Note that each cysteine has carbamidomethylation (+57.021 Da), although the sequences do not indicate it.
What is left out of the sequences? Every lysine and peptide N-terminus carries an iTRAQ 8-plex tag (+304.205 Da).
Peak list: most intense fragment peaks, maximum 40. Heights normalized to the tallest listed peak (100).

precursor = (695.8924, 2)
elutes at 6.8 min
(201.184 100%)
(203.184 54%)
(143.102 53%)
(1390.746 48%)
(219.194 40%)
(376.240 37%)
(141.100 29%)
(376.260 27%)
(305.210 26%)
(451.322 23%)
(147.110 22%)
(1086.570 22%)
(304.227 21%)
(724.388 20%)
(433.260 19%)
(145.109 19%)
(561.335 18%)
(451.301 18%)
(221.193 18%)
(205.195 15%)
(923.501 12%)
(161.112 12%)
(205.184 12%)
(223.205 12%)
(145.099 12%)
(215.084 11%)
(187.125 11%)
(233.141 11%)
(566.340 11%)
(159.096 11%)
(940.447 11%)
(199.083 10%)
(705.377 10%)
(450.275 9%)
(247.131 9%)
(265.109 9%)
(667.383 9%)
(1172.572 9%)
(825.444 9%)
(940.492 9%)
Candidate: AGQYTDK
Estimated confidence: 90%
Formula: C47[13C]14H99N15[15N]2O19
Monoisotopic mass: 1389.7714 Da
Precursor mass error: -0.8 ppm
Share of listed intensity explained: 15%
Backbone bonds with an ion: 4 of 6
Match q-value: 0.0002
Protein match: Complement C3 (C3, P01026)
Residues: 682-688
Species: Rattus norvegicus
Observed mass: 1389.770 Da
Residues the ladder does not order: A1-Q3
Peaks accounted for: 305.210 [cleaved tag]; 451.322 [y1]; 561.335 [b3]; 566.340 [y2]; 667.383 [y3]; 724.388 [b4]; 825.444 [b5]; 940.492 [y5-18]

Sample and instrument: Organism: Rattus norvegicus. Sample details: strain: Sprague-Dawley; material: whole brain tissue; time: 24 h after surgery; mixed groups: cecal ligation and puncture sepsis and sham surgery. Protease: trypsin. These spectra were measured on TripleTOF 5600.